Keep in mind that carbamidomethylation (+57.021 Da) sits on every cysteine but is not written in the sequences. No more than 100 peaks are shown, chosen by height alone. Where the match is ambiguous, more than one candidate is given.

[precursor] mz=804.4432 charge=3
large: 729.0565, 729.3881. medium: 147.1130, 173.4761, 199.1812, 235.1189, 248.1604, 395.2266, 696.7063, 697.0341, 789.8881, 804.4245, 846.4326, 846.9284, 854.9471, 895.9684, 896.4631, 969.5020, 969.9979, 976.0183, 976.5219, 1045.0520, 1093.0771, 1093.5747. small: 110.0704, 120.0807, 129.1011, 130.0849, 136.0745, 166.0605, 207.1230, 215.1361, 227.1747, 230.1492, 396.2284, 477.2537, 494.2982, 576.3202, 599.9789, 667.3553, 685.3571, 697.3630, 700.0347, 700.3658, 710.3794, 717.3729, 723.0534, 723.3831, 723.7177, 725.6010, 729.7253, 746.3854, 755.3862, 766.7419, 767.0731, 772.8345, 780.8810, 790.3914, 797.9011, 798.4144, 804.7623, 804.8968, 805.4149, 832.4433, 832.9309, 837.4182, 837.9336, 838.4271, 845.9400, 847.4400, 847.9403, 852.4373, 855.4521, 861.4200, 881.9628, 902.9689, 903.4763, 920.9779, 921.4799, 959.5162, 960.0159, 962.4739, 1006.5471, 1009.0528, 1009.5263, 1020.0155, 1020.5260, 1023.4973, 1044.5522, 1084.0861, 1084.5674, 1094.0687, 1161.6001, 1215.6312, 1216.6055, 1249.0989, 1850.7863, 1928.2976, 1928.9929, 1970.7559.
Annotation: 110.07 -> Imm-H; 120.08 -> Imm-F; 129.10 -> y1-18; 130.08 -> y1-17; 147.11 -> y1; 199.18 -> a2; 227.17 -> b2; 230.15 -> y2-18; 248.16 -> y2; 395.23 -> y3; 396.23 -> y3 isotope; 477.25 -> PHK(+114.04) internal; 494.30 -> y4; 576.32 -> PHK(+114.04)V internal; 667.36 -> y12^2; 696.71 -> y17^3; 729.06 -> y18^3; 729.39 -> y18^3 isotope; 729.73 -> y18^3 2nd isotope; 845.94 -> y15-18^2; 846.43 -> y15-17^2; 846.93 -> y15-17^2 isotope; 852.44 -> PHK(+114.04)VFE internal; 854.95 -> y15^2; 855.45 -> y15^2 isotope; 902.97 -> b15^2; 903.48 -> b15^2 isotope; 959.52 -> b16^2; 960.02 -> b16^2 isotope; 976.02 -> y16^2; 976.52 -> y16^2 isotope; 1006.55 -> y9; 1009.05 -> b17^2; 1044.55 -> y17^2; 1045.05 -> y17^2 isotope; 1084.09 -> y18-18^2; 1084.57 -> y18-17^2; 1093.08 -> y18^2; 1093.57 -> y18^2 isotope; 1094.07 -> y18^2 2nd isotope
Best hit: LLPHK(+114.04)VFEGNRPTNSIVFTK (prob. 99%)
Molecular formula: C110H175N31O30
Precursor mass error: -1.8 ppm
Bonds covered: 11 of 19
Taxon: Mus musculus
Measured neutral mass: 2410.308 Da

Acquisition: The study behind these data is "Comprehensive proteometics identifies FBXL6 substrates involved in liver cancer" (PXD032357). Sample origin: Mus musculus. Sample conditions: material: liver tissue; health: hepatocellular carcinoma. The proteins had been digested by trypsin. These are HCD spectra acquired on Orbitrap Fusion.